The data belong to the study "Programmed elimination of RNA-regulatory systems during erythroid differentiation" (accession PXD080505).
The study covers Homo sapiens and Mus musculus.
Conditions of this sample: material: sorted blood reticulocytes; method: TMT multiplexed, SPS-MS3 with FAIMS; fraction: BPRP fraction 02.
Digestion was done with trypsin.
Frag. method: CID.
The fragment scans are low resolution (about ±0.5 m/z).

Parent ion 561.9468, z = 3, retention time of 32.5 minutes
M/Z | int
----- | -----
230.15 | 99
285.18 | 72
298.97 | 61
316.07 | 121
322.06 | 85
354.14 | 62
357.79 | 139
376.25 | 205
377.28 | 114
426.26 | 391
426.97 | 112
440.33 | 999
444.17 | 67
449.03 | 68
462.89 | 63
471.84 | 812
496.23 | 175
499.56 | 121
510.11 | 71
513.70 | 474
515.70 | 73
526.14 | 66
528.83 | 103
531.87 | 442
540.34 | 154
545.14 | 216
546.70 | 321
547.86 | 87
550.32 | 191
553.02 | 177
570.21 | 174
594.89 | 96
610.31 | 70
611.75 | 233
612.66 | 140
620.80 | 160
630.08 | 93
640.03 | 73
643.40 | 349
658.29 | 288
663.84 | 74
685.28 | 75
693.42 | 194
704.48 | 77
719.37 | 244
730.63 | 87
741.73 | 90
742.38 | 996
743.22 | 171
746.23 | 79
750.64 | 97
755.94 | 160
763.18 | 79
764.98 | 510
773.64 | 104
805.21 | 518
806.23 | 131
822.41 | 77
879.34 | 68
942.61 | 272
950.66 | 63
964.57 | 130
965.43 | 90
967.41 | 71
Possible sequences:
1. [+229.1629]-EHFVHFLTQC[+57.0215]H (secure, 99%)
PTMs: a TMT 6/10/11-plex tag on the N-terminus and carbamidomethylation on C10
Theoretical neutral mass: 1682.8190 Da
Precursor error: -0.3 ppm
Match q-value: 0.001
Specificity: one end was not made by the enzyme
Order taken from the database: E1-H2
Labelled peaks: 316.07 is y2 | 322.06 is b3^2 | 440.33 is b5^2 | 444.17 is y3 | 471.84 is y7^2 | 496.23 is b2 | 513.70 is b6^2 | 545.14 is y4 | 570.21 is b7^2 | 594.89 is y9^2 | 620.80 is b8^2 | 643.40 is b3 | 658.29 is y5 | 742.38 is b4 | 743.22 is b4 iso1 | 755.94 is b10-18^2 | 764.98 is b10^2 | 805.21 is y6 | 806.23 is y6 iso1 | 879.34 is b5